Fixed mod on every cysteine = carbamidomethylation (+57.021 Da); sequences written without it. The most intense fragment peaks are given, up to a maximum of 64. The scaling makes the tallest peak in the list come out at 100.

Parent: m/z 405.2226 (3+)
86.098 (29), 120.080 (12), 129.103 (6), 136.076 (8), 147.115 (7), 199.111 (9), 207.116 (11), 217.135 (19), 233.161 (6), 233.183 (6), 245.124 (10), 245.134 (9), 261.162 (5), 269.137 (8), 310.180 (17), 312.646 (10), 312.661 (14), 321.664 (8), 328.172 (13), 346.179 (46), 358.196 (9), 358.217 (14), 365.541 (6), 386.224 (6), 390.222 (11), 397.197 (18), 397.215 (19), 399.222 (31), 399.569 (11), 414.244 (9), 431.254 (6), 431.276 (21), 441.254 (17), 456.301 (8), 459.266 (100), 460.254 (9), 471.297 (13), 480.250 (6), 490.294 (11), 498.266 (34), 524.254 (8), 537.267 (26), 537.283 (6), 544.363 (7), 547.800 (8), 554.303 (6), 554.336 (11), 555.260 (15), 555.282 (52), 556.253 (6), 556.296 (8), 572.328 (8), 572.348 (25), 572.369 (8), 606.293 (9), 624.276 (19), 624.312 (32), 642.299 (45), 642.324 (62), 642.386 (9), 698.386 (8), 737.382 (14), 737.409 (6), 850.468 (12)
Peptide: TPFLLSGTSYK
How sure: 0.99
Modifications: none; Mass error: +5.7 ppm; Share of listed intensity explained: 67%; Protein: Trifunctional enzyme subunit beta, mitochondrial (HADHB, P55084); Protein positions: 62-72; Residues whose order the peaks leave open: T1-P2
What each peak is: 86.098 = imm(L/I), 120.080 = imm(F), 129.103 = y1-H2O, 136.076 = imm(Y), 147.115 = y1, 199.111 = b2, 217.135 = internal-PF-CO, 245.134 = internal-PF, 261.162 = internal-FL, 269.137 = y5-H2O++, 310.180 = y2, 312.661 = y6-H2O++, 321.664 = y6++, 328.172 = b3-H2O, 346.179 = b3, 358.217 = internal-PFL, 397.215 = y3, 399.222 = precursor-H2O+++, 441.254 = b4-H2O, 459.266 = b4, 480.250 = y4-H2O, 498.266 = y4, 537.267 = y5-H2O, 547.800 = y10-H2O++, 554.336 = b5-H2O, 555.282 = y5, 572.348 = b5, 624.312 = y6-H2O, 642.324 = y6, 698.386 = b7-H2O, 737.382 = y7-H2O, 850.468 = y8-H2O

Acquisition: This sample is of Homo sapiens origin. Deep one-shot shotgun proteome profiling of an adult human dermal fibroblast cell line using a two-meter monolithic silica C18 capillary column without prefractionation. Triplicate measurements were merged to build a customised protein database for a project on iPS cells. The digesting enzyme was trypsin. These spectra were measured on TripleTOF 5600.